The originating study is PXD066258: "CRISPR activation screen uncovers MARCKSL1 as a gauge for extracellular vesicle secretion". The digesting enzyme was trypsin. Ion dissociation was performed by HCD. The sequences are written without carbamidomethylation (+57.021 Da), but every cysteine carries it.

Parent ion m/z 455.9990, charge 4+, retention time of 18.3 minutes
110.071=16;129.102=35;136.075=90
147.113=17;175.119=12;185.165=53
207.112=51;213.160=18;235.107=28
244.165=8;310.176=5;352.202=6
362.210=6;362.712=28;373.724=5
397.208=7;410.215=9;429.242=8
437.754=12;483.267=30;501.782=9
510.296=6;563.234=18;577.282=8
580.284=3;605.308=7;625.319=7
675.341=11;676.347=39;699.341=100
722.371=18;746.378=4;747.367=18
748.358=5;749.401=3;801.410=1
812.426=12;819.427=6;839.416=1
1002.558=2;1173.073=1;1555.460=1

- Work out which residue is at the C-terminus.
  Lysine, K.

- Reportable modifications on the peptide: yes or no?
  No modifications to list.

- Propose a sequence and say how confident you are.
  HRLPNKQQPPDISYK (prob. 0.99)

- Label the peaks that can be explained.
  136.075 (immonium Y) | 129.102 (y1-H2O) | 722.371 (y6) | 147.113 (y1) | 110.071 (immonium H) | 437.754 (b7^2+) | 501.782 (b8^2+) | 410.215 (y7^2+) | 429.242 (b7-NH3^2+) | 397.208 (y3) | 625.319 (y5) | 510.296 (y4) | 819.427 (y7) | 373.724 (b6^2+) | 310.176 (y2) | 1002.558 (b8) | 801.410 (y7-H2O)

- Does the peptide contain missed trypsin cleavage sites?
  Missed sites: 2, after R2 and K6.

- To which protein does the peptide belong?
  TBC1 domain family member 4 (TBC1D4, O60343), residues 939 to 953.

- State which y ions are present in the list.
  y1, y2, y3, y4, y5, y6 and y7.